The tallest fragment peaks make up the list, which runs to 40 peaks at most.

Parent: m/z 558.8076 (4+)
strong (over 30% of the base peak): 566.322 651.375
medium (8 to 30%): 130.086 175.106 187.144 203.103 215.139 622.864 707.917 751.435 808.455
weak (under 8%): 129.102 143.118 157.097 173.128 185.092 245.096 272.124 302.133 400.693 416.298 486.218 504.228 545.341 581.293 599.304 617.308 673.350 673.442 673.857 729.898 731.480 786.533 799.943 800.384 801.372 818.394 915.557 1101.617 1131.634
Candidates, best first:
1. TTEATLNSLGISEELKEKLR	99%
Modified residues: none
Chemical formula: C95H166N26O35
Explained intensity: 80%
Cleavages seen: 12 of 19
Source protein: Tyrosine-protein kinase receptor UFO (AXL, P30530)
Taxon: Homo sapiens
Precursor neutral mass: 2231.201 Da
Order taken from the database: E3-T5, S12-E13, E14-L15, K18-R20
What each peak is: [(651.375, "y11++"), (566.322, "y9++"), (187.144, "int. TL-CO"), (215.139, "int. TL"), (707.917, "y12++"), (751.435, "y13++"), (808.455, "y14++"), (203.103, "b2"), (622.864, "y10++"), (175.106, "a2"), (1131.634, "y9"), (799.943, "y14-NH3++"), (545.341, "y4"), (800.384, "b8-H2O"), (599.304, "b6-H2O"), (185.092, "b2-H2O"), (915.557, "y7"), (818.394, "b8"), (486.218, "b5-H2O"), (504.228, "b5"), (416.298, "y3"), (673.442, "y5"), (302.133, "int. TEA"), (617.308, "b6")]

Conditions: Species of origin: Homo sapiens. Sample conditions: material: cultured breast cancer cells. Peptides were produced with trypsin as the protease. Method used for fragmentation: HCD.